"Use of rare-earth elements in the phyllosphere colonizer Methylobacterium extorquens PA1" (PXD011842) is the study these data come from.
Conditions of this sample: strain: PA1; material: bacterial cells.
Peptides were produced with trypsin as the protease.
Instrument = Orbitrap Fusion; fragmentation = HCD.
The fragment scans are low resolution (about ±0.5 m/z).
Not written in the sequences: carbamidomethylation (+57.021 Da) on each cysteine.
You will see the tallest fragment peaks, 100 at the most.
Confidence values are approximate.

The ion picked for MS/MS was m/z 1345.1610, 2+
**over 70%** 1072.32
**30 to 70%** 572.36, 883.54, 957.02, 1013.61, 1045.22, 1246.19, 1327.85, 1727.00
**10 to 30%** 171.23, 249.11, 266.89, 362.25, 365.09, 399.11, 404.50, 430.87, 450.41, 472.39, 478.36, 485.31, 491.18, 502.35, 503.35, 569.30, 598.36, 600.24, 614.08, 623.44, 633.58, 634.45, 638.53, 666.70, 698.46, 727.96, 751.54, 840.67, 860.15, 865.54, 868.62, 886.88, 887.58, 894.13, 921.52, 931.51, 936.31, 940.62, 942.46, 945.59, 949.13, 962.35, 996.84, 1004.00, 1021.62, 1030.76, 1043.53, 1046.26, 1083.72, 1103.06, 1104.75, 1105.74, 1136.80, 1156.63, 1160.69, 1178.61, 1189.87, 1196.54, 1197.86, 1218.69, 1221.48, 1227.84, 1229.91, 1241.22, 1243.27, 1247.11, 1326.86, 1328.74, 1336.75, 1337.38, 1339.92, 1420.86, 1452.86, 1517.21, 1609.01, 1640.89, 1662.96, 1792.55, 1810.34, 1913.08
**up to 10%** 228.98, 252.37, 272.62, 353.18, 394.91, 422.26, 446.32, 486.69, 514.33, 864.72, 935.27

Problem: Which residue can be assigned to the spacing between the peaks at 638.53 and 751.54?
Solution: Gap: 113.01 | Match: leucine or isoleucine (L/I) | Residue mass: 113.08

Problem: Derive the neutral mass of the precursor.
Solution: 2688.307 Da, obtained as 2 × (m/z − 1.00728).

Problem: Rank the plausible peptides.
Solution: VVVSTYQSVSGAGKEAMDELFSQTR - 0.99

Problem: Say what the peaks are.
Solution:
a2	171.23
y4	491.18
y5	638.53
y12(2+)	727.96
y6	751.54
b9-H2O	945.59
y18(2+)	957.02
b12-H2O	1160.69
b12	1178.61
y22(2+)	1196.54
b13-NH3	1218.69
y23(2+)	1246.19
y16	1727.00
y18	1913.08